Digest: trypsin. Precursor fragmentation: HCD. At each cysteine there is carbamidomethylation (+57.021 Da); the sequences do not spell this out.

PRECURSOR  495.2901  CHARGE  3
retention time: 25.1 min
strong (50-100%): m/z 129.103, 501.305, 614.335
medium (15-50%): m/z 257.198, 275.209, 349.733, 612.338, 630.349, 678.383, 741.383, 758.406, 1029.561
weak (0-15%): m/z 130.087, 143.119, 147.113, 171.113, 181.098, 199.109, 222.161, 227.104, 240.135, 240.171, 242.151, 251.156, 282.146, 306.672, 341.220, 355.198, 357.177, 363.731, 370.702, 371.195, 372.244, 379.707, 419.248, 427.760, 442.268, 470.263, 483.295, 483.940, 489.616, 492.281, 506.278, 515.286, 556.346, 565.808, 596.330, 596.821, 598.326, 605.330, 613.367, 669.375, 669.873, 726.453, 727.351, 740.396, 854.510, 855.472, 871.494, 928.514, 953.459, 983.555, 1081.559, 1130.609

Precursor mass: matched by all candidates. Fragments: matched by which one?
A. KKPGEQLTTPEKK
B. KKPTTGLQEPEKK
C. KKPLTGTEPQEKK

Pick B, KKPTTGLQEPEKK.

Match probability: 0.99
Labelled peaks:
ion	m/z
y1+	147.113
y2+	275.209
y4+	501.305
y4++	251.156
y5+	630.349
y6+	758.406
y6++	379.707
y7+	871.494
y8+	928.514
y9+	1029.561
y9++	515.286
y10+	1130.609
y10++	565.808
y11++	614.335
y12++	678.383
b2+	257.198
b2++	129.103
b5+	556.346
b6+	613.367
b7+	726.453
b7++	363.731
b8+	854.510
b8++	427.760
b9+	983.555
b9++	492.281
b11++	605.330
b12++	669.375
y1-NH3+	130.087
y4-H2O+	483.295
y4-H2O++	242.151
y5-H2O+	612.338
y5-H2O++	306.672
y6-H2O+	740.396
y6-NH3+	741.383
y6-H2O++	370.702
y6-NH3++	371.195
y9-H2O++	506.278
y12-NH3++	669.873
b2-NH3+	240.171
b8-NH3++	419.248
b11-NH3++	596.821
parent-NH3+++	489.616
internal GL-CO	143.119
internal GL	171.113
internal PT-H2O	181.098
internal PT	199.109
internal EP	227.104
internal PEK	355.198
internal PTTG	357.177
internal PTTGL	470.263
internal PTTGLQ	598.326